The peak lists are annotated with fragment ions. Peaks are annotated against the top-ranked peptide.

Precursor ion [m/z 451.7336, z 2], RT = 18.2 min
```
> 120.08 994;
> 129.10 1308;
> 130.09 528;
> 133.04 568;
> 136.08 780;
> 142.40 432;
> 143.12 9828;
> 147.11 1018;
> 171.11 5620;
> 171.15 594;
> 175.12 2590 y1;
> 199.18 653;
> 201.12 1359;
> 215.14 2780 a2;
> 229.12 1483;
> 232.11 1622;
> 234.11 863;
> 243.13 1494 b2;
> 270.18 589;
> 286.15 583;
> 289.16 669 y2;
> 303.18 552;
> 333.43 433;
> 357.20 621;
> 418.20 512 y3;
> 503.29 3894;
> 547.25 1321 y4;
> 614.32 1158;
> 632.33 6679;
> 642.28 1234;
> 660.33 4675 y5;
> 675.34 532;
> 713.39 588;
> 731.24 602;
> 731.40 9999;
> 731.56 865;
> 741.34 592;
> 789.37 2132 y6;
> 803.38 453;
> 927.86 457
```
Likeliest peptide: IELEENR [99%]
PTMs: none
Elemental formula: C37H63N11O15
Precursor mass error: +2.4 ppm
Backbone bonds with an ion: 6 of 6
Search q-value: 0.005
Source protein: PHD-type domain-containing protein (CELE_F53H1.4, O45075)
Taxon: Caenorhabditis elegans
Measured neutral mass: 901.453 Da
Residues the ladder does not order: none

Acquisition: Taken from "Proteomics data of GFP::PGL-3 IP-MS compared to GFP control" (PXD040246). Sampled organism(s): Caenorhabditis elegans. Conditions of this sample: material: embryos; treatment: heat stress (26 °C); extract: GFP-Trap immunoprecipitation. Proteolysis was carried out with trypsin. Spectra from Orbitrap Exploris 480, fragmentation method HCD.